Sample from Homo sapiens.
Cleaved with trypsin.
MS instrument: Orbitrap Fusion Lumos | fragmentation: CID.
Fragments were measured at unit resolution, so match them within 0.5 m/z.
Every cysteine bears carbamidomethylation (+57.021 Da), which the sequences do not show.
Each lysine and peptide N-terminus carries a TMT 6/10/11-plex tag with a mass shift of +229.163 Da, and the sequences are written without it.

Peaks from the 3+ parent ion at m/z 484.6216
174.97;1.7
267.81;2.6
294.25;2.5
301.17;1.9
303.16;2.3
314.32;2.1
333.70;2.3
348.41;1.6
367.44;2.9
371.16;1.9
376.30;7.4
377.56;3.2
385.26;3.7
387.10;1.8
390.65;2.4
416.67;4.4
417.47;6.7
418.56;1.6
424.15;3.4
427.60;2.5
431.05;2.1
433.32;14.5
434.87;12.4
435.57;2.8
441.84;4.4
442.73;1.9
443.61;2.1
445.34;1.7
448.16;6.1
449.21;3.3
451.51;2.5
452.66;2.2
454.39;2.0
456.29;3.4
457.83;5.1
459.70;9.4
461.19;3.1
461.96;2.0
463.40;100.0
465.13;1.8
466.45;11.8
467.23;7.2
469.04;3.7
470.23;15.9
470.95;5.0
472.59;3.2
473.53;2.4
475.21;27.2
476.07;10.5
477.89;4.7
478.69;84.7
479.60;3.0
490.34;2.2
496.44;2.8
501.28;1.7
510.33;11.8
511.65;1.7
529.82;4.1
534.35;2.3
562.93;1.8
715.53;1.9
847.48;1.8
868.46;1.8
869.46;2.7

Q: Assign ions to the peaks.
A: y(1) +K (376.30); y(2) +G (433.32); y(3) +T (534.35); b(6)++ (459.70); b(7)++ +T (510.33); p-H2O+++ (478.69)

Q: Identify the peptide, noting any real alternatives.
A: IDEFLATGK
P(correct): 0.98
Also possible: n/a

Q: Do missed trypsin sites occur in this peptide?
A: No, none.

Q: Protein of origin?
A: DNA polymerase beta (POLB, P06746), residues 73 to 81.